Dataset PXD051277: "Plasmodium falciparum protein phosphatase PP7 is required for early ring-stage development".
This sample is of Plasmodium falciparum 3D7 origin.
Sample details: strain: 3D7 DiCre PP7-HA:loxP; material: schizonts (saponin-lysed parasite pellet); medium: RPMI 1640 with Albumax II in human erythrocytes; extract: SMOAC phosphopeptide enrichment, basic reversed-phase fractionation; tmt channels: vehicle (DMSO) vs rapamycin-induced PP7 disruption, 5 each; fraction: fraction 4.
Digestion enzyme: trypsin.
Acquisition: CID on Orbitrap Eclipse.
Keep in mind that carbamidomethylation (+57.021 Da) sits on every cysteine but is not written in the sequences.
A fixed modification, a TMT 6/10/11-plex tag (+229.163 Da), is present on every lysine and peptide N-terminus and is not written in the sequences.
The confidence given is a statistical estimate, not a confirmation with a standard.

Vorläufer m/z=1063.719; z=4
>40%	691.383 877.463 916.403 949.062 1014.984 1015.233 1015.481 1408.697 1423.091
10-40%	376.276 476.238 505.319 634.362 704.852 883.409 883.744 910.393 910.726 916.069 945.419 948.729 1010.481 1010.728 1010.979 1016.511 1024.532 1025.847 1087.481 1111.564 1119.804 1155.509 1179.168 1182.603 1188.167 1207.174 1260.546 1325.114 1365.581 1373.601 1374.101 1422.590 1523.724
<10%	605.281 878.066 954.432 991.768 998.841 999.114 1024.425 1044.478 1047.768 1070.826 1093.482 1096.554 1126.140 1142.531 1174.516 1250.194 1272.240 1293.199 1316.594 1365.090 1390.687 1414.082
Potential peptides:
#1 MDEPQDYGKS[Phospho]NS[Phospho]RNDEMLDPEASFWGEEK (80%)
#2 MDEPQDY[Phospho]GKSNS[Phospho]RNDEMLDPEASFWGEEK (10%)
#3 MDEPQDY[Phospho]GKS[Phospho]NSRNDEMLDPEASFWGEEK (10%)
Same sequence; the site is what is uncertain.
Species: Plasmodium falciparum
Interpreted peaks under the best match:
* 376.276 = y1
* 476.238 = b2
* 505.319 = y2
* 605.281 = b3
* 634.362 = y3
* 691.383 = y4
* 704.852 = y10^2
* 877.463 = y5
* 910.393 = b18^3
* 910.726 = b18^3 isotope
* 945.419 = b6
* 948.729 = b19^3
* 949.062 = b19^3 isotope
* 1024.532 = y6
* 1047.768 = b22^3
* 1111.564 = y7
* 1182.603 = y8
* 1373.601 = b19-98^2
* 1374.101 = b19-98^2 isotope
* 1390.687 = y10-18
* 1408.697 = y10
* 1414.082 = b19-17^2
* 1422.590 = b19^2
* 1423.091 = b19^2 isotope
* 1523.724 = y11